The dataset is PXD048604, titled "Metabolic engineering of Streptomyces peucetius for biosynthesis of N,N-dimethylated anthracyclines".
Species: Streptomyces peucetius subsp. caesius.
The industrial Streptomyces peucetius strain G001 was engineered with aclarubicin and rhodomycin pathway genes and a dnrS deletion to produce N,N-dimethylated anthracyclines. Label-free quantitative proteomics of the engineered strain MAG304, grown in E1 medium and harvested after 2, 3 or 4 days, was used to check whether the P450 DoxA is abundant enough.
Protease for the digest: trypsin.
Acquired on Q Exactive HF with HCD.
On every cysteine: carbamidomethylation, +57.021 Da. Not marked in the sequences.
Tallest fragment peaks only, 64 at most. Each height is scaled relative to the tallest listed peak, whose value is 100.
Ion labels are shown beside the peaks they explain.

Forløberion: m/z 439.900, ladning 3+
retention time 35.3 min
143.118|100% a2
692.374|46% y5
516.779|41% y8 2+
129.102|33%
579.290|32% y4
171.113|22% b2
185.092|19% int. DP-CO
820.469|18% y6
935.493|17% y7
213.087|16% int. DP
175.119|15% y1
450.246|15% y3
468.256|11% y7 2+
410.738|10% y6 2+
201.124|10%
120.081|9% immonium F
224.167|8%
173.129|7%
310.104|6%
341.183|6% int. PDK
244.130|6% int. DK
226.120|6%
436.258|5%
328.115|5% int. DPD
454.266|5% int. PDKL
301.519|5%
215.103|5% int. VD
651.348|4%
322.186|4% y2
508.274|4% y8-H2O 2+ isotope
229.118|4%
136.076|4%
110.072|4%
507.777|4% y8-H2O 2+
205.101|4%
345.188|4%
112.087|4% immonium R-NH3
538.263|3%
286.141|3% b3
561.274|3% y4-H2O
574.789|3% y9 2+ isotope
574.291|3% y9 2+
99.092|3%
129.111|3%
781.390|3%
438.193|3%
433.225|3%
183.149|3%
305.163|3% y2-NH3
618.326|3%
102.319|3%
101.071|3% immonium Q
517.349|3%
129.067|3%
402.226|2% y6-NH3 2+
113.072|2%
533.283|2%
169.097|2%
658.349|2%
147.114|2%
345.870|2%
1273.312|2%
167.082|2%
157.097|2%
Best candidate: AVDPDKLEQFR [confident, 99%]
PTMs: none
Calculated mass: 1316.6725 Da
Share of listed intensity explained: 74%
Bonds covered: 9 of 10
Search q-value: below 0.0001
Protein match: Acyl-ACP desaturase (OGH68_32470, A0ABY6III7)
Organism: Streptomyces peucetius
Measured neutral mass: 1316.678 Da
Order not fixed by the main ion series: A1-V2